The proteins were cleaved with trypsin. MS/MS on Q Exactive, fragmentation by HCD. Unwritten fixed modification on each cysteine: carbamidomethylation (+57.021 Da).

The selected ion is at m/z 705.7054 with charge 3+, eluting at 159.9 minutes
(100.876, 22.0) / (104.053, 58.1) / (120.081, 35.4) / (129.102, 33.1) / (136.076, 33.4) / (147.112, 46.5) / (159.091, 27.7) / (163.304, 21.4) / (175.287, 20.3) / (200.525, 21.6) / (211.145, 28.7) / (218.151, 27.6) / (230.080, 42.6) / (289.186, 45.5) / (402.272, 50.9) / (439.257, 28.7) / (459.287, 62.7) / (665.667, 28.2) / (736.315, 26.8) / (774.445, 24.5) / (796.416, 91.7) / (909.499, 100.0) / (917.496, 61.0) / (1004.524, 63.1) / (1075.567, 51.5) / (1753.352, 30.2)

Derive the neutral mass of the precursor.
From (m/z − 1.00728) × 3 we get 2114.094 Da.

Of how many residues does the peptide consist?
Peptide length = 20 residues.

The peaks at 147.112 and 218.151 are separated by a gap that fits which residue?
Peak-to-peak difference 71.039; matches alanine (A), residue mass 71.037.

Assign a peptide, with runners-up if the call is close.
{"DNKPDLILMASGSELEIAAK": "99%"}

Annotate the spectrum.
{"y1+": 147.112, "y2+": 218.151, "y3+": 289.186, "y4+": 402.272, "y9+": 917.496, "y10+": 1004.524, "y11+": 1075.567, "b2+": 230.080, "b7+": 796.416, "b8+": 909.499, "y1-H2O+": 129.102, "internal PDLI": 439.257, "imm M": 104.053}

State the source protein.
transketolase (LOC112287251, A0A2K1JYG0), residues 631 to 650; it is shared, with other genes numbering 1.

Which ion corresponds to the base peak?
m/z 909.499 is labelled b8+, which refers to the first 8 residues (DNKPDLIL), charge 1+.